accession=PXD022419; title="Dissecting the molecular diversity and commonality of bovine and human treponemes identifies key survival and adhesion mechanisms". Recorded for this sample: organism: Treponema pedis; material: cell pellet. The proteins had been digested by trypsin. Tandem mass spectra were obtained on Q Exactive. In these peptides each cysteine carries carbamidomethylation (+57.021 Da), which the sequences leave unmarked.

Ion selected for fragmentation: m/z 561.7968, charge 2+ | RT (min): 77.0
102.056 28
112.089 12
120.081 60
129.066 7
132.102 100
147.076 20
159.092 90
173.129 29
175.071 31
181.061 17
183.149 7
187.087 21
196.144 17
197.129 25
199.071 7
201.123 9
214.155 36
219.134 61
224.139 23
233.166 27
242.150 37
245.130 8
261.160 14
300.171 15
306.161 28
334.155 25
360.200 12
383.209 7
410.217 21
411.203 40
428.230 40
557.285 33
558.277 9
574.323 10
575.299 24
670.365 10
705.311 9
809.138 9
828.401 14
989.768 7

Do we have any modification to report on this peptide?
No, none.

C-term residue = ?
The residue is leucine or isoleucine (L/I).

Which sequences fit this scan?
QLWFIESSL, probability 99%

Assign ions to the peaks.
132.102: y1+
219.134: y2+
242.150: b2+
428.230: b3+
575.299: b4+
201.123: y2-H2O+
224.139: b2-H2O+
410.217: b3-H2O+
411.203: b3-NH3+
557.285: b4-H2O+
558.277: b4-NH3+
670.365: b5-H2O+
214.155: a2+
147.076: int(SS-CO)
175.071: int(SS)
233.166: int(FI-CO)
261.160: int(FI)
300.171: int(LW)
306.161: int(WF-CO)
334.155: int(WF)
102.056: E immonium
120.081: F immonium
159.092: W immonium